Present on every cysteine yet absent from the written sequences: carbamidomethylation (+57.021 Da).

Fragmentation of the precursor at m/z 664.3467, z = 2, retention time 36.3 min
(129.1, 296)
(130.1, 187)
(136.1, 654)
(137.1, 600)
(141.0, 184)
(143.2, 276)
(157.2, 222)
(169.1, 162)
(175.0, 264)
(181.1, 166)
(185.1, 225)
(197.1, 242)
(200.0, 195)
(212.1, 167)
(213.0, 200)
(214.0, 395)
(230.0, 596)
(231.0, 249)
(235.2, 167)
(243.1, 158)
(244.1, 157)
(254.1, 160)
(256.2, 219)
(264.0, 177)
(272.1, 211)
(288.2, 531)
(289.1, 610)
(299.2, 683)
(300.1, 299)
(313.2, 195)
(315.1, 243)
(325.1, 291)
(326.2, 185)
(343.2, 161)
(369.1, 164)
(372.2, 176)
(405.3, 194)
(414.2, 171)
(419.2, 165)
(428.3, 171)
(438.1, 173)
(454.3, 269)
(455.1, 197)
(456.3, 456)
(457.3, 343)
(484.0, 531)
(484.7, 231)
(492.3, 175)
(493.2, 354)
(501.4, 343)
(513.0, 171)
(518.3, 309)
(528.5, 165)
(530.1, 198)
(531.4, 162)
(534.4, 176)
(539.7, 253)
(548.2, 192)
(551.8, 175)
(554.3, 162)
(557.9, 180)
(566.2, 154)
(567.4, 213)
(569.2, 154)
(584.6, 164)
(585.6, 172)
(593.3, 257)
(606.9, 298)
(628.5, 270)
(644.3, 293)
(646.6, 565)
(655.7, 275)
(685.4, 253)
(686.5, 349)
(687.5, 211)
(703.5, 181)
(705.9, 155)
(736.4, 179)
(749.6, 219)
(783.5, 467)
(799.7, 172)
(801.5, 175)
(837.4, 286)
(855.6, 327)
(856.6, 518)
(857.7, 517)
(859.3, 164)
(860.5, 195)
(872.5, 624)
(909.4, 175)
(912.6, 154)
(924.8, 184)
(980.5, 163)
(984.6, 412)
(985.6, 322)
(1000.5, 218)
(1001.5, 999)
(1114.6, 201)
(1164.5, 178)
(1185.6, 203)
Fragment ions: 1001.5 -> y(8), 299.2 -> a(4), 136.1 -> imm Y, 872.5 -> y(7), 456.3 -> b(5), 214.0 -> b(3), 501.4 -> y(8)(2+), 143.2 -> b(2), 593.3 -> y(10)(2+), 256.2 -> y(2), 1185.6 -> y(10), 1114.6 -> y(9), 557.9 -> y(9)(2+), 534.4 -> y(4), 909.4 -> b(9), 801.5 -> y(6), 438.1 -> b(5)-18, 428.3 -> a(5), 419.2 -> y(3)
Best hit: AAALEAMK(+8)DYTK(+8)
Estimated probability: 0.99
Modified residues: a heavy SILAC label on K8 and a heavy SILAC label on K12
Molecular formula: C45[13C]12H94N10[15N]4O19S
Theoretical neutral mass: 1326.6824 Da
Precursor mass error: -2.7 ppm
Explained intensity: 24%
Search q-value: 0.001
Protein: Stress-induced-phosphoprotein 1 (STIP1, P31948)
Taxon: Homo sapiens
Neutral mass: 1326.679 Da

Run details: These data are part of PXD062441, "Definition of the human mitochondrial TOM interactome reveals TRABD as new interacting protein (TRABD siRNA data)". This one is from Homo sapiens. SILAC-labelled HEK293 Flp-In T-REx cells, siRNA knockdown for 72 h, equal lysate amounts mixed, urea lysis, reduction/alkylation, tryptic in-solution digestion; Vanquish Neo UHPLC coupled to Orbitrap Ascend Tribrid. Sample details: strain: HEK293 Flp-In T-REx; material: whole cell lysate; medium: SILAC DMEM high glucose with 10% dialyzed FBS; time: 72 h after siRNA transfection; silac mix: TRABD siRNA versus non-targeting siRNA. The sample was digested using trypsin. The peptide ions were fragmented by HCD; the mass spectrometer was Orbitrap Ascend. Fragment m/z values are accurate only to about 0.5.